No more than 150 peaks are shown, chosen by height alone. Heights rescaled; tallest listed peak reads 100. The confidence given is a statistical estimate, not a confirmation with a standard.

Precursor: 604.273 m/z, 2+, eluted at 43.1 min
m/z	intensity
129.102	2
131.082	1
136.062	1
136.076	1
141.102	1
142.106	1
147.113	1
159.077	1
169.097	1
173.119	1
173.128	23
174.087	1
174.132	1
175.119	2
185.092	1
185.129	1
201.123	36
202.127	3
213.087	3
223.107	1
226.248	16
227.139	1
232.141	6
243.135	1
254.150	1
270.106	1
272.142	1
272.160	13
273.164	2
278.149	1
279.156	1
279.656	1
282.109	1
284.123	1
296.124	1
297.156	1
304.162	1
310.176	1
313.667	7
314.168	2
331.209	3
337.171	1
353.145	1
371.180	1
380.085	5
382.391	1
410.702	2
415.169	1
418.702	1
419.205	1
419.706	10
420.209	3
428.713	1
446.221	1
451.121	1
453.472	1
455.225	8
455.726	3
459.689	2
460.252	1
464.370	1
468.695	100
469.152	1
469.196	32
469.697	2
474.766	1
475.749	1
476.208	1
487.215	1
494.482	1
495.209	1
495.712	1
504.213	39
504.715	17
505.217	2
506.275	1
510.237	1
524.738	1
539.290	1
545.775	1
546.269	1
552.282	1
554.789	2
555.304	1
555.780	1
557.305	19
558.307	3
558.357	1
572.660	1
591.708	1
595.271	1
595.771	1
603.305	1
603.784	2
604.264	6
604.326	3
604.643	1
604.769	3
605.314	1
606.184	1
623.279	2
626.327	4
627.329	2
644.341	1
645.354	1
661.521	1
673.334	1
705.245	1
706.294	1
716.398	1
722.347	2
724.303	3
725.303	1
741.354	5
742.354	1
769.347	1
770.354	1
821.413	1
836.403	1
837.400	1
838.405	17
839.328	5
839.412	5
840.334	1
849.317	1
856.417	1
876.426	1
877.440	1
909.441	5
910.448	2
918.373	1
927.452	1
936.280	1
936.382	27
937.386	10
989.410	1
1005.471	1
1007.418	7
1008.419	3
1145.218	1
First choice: SLAPDS(ph)PEVGR
Estimated confidence: near certain
Lower-ranked matches: nothing close
Formula: C47H79N14O21P; Calculated mass: 1206.5282 Da; Share of listed intensity explained: 84%; Bonds covered: 9 of 10; Precursor neutral mass: 1206.531 Da; Residues whose order the peaks leave open: S1-L2
Assignments:
| m/z | ion |
|---|---|
| 468.695 | y8 2+ |
| 504.213 | y9 2+ |
| 201.123 | b2 |
| 469.196 | y8 2+ isotope |
| 936.382 | y8 |
| 173.128 | a2 |
| 557.305 | y5 |
| 504.715 | y9 2+ isotope |
| 838.405 | y8-H3PO4 |
| 272.160 | b3 |
| 419.706 | y8-H3PO4 2+ |
| 937.386 | y8 isotope |
| 455.225 | y9-H3PO4 2+ |
| 313.667 | y6-H3PO4 2+ |
| 1007.418 | y9 |
| 232.141 | y2 |
| 380.085 | PDS(ph) internal |
| 909.441 | y9-H3PO4 |
| 741.354 | y7-H3PO4 |
| 839.412 | y8-H3PO4 isotope |
| 839.328 | y7 |
| 626.327 | y6-H3PO4 |
| 213.087 | PD internal |
| 558.307 | y5 isotope |
| 724.303 | y6 |
| 420.209 | y8-H3PO4 2+ isotope |
| 331.209 | y3 |
| 455.726 | y9-H3PO4 2+ isotope |
| 202.127 | b2 isotope |
| 1008.419 | y9 isotope |
| 175.119 | y1 |
| 459.689 | y8-H2O 2+ |
| 469.697 | y8 2+ 2nd isotope |
| 314.168 | y6-H3PO4 2+ isotope |
| 910.448 | y9-H3PO4 isotope |
| 273.164 | b3 isotope |
| 627.329 | y6-H3PO4 isotope |
| 505.217 | y9 2+ 2nd isotope |
| 141.102 | AP-CO internal |
| 840.334 | y7 isotope |
| 742.354 | y7-H3PO4 isotope |
| 371.180 | y7-H3PO4 2+ |
| 174.132 | a2 isotope |
| 169.097 | AP internal |
| 279.156 | y5 2+ |
| 451.121 | APDS(ph) internal |
| 918.373 | y8-H2O |
| 284.123 | APD internal |
| 185.092 | PD-CO internal |
| 725.303 | y6 isotope |
| 606.184 | PDS(ph)PE internal |
| 539.290 | y5-H2O |
| 254.150 | b3-H2O |
| 279.656 | y5 2+ isotope |
| 705.245 | PDS(ph)PEV internal |
| 495.209 | y9-H2O 2+ |
| 595.271 | precursor-H2O 2+ |
| 495.712 | y9-H2O 2+ isotope |
| 460.252 | y4 |
| 706.294 | y6-H2O |
| 185.129 | LA internal |
| 989.410 | y9-H2O |
| 142.106 | AP-CO internal isotope |

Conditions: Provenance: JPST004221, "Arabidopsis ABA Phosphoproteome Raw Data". The sample under study is from Arabidopsis thaliana. Recorded for this sample: strain: Col-0; genotype: wild type; material: root; treatment: abscisic acid (ABA); dose: 50 µM; time: 0 min; extract: phosphopeptide enrichment (HAMMOC). Enzyme used for proteolysis: trypsin. The mass spectrometer used was Q Exactive, with HCD as the fragmentation method.